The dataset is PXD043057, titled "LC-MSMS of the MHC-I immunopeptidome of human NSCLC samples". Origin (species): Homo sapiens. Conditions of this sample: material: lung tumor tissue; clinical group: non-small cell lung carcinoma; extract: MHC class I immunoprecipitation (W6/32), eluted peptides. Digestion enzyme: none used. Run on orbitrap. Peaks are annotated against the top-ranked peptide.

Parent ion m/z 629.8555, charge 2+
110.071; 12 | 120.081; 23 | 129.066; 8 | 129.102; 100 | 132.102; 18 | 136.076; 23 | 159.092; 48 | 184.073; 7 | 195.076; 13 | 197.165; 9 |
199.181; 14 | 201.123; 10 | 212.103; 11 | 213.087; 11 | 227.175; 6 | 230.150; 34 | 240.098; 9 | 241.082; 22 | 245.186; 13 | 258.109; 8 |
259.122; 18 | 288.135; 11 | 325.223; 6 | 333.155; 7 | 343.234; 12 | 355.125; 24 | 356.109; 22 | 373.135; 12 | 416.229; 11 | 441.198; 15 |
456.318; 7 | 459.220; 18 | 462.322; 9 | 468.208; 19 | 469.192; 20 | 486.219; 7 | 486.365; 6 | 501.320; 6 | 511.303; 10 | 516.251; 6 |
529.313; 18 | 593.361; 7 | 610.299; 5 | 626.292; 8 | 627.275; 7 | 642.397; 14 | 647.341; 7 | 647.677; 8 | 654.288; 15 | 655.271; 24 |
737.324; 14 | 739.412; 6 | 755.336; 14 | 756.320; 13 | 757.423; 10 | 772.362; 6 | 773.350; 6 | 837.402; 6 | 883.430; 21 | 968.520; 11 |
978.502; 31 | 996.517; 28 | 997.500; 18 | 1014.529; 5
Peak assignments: 159.09 imm(W), 996.52 b8-H2O, 655.27 b5-NH3, 355.13 b3-H2O, 356.11 b3-NH3, 241.08 b2-NH3, 883.43 b7-H2O, 469.19 b4-NH3, 468.21 b4-H2O, 997.50 b8-NH3, 132.10 y1, 529.31 internal LWTK, 654.29 b5-H2O, 755.34 b6-H2O, 245.19 y2, 756.32 b6-NH3, 343.23 internal TKI, 373.14 b3, 416.23 internal WTK, 240.10 b2-H2O, 258.11 b2, 486.22 b4, 456.32 internal TKII, 325.22 internal TKI-H2O, 227.18 y2-H2O, 773.35 b6, 486.37 y4, 1014.53 b8
Call: QEDLWTKIIL
Reliability: secure, 99%
Modifications: none | Molecular formula: C59H95N13O17 | Calculated mass: 1257.6969 Da | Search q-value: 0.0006 | Source protein: Krueppel-like factor 6 (KLF6, Q99612) | Location: 60-69 | Measured neutral mass: 1257.696 Da | Stretches of unproven order: Q1-E2, W5-T6, K7-I8